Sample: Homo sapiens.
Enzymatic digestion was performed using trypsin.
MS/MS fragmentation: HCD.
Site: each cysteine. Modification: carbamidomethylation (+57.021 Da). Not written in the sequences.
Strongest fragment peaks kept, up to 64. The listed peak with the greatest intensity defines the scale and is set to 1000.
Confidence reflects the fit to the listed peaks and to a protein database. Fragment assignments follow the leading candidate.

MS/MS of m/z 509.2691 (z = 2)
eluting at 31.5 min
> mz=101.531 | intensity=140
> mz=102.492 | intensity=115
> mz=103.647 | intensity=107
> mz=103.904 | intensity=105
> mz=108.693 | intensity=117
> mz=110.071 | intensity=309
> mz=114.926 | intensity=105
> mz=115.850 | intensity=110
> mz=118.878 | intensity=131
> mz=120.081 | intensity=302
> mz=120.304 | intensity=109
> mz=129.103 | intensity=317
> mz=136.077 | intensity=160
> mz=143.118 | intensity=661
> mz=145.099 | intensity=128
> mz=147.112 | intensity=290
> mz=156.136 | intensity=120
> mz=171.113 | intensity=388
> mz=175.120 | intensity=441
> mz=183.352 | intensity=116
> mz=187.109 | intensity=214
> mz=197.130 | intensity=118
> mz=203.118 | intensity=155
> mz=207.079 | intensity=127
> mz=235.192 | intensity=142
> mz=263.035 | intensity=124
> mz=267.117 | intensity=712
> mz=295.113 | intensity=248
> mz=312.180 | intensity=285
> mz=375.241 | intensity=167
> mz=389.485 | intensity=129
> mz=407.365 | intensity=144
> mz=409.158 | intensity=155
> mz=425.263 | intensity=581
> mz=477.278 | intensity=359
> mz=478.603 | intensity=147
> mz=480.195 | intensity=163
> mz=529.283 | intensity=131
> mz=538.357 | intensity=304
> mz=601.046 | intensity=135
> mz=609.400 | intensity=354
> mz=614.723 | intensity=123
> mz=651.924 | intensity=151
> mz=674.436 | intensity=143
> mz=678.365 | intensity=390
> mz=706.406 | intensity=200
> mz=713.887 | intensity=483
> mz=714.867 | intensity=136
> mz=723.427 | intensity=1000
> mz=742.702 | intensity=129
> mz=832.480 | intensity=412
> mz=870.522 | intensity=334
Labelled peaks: 110.071 [Imm-H], 120.081 [Imm-F], 175.120 [y1+], 267.117 [a2+], 295.113 [b2+], 312.180 [y2+], 409.158 [b3+], 425.263 [y3+], 480.195 [b4+], 529.283 [b5-CH4SO+], 538.357 [y4+], 706.406 [y6-NH3+], 723.427 [y6+]
Possible identities: {"M[Oxidation]FNALIHR": "99%"}
Mods: oxidation on M1; Formula: C45H72N14O11S; Monoisotopic mass: 1016.5226 Da; Precursor mass error: +1.1 ppm; Explained intensity: 38%; Order not fixed by the main ion series: M1-F2